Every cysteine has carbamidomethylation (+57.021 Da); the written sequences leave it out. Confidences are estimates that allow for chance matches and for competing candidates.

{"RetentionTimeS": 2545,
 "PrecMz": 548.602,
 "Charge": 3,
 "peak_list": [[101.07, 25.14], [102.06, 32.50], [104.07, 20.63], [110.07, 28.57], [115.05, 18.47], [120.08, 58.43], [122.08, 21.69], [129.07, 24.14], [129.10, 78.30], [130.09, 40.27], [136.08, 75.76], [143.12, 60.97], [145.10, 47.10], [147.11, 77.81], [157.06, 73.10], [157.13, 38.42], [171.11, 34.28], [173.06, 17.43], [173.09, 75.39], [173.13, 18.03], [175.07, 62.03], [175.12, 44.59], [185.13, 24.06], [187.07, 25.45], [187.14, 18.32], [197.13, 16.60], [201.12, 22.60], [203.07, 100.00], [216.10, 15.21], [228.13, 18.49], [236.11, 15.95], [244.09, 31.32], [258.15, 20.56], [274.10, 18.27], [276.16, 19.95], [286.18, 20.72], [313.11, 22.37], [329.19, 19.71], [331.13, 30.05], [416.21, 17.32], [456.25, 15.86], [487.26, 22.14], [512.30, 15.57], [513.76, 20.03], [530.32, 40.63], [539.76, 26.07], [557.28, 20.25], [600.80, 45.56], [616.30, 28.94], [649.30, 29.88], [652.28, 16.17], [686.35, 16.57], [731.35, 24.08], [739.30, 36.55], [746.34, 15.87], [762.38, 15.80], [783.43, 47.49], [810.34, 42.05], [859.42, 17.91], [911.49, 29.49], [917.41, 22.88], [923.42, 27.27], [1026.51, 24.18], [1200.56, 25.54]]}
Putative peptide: SDAGISSDGASGHLIEK
Chance of being right: 99%
Elemental formula: C67H110N20O28; Calculated mass: 1642.7798 Da; Bond coverage: 10 of 16; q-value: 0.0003; Measured neutral mass: 1642.784 Da; Residues the ladder does not order: S1-D2, G9-A10, S11-I15
Ions assigned:
203.07,b(2)
129.10,y(1)-H2O
147.11,y(1)
175.07,a(2)
783.43,y(7)
600.80,y(12)^2
130.09,y(1)-NH3
102.06,immonium E
244.09,internal DAG
331.13,b(4)
911.49,y(9)
110.07,immonium H
1200.56,y(12)
1026.51,y(10)
313.11,b(4)-H2O
258.15,y(2)-H2O
557.28,y(11)^2
513.76,y(10)^2
276.16,y(2)
274.10,b(3)
456.25,y(9)^2
216.10,internal GAS

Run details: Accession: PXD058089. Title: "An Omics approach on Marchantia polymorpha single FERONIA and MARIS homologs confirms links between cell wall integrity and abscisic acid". The origin of the sample is Marchantia polymorpha. Experimental condition: run type: fraction series; material: thallus with rhizoids; pooled conditions: Tak-1, Tak-2, Mpfer-1, Mpmri-1; extract: strong cation exchange fractionation; fraction: SCX fraction 6. Proteolysis was carried out with trypsin. Spectra were acquired by HCD fragmentation; the instrument was Q Exactive Plus.